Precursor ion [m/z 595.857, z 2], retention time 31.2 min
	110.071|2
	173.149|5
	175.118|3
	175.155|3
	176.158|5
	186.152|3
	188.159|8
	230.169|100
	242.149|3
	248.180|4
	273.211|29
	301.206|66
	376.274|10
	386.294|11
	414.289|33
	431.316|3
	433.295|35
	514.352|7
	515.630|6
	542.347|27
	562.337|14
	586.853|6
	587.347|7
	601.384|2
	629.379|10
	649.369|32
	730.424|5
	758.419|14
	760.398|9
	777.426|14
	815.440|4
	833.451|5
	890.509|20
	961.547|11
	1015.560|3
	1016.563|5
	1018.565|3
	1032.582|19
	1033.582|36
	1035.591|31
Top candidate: [TMT6plex]-ALQSEGK[TMT6plex] 99%
Modified residues: a TMT 6/10/11-plex tag on the N-terminus and a TMT 6/10/11-plex tag on K7; Calculated monoisotopic mass: 1189.7072 Da; Explained intensity: 75%; Precursor neutral mass: 1189.699 Da
Fragment annotation: 230.169 whole tag | 242.149 int. LQ | 273.211 a1 | 301.206 b1 | 376.274 y1 | 386.294 a2 | 414.289 b2 | 433.295 y2 | 514.352 a3 | 542.347 b3 | 562.337 y3 | 586.853 parent-H2O++ | 587.347 parent-NH3++ | 601.384 a4 | 629.379 b4 | 649.369 y4 | 730.424 a5 | 758.419 b5 | 760.398 y5-NH3 | 777.426 y5 | 815.440 b6 | 890.509 y6

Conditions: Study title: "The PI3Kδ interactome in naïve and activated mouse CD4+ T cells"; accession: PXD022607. This one is from Mus musculus. The digest was prepared with trypsin. For these measurements the instrument was Q Exactive Plus and fragmentation was done by HCD.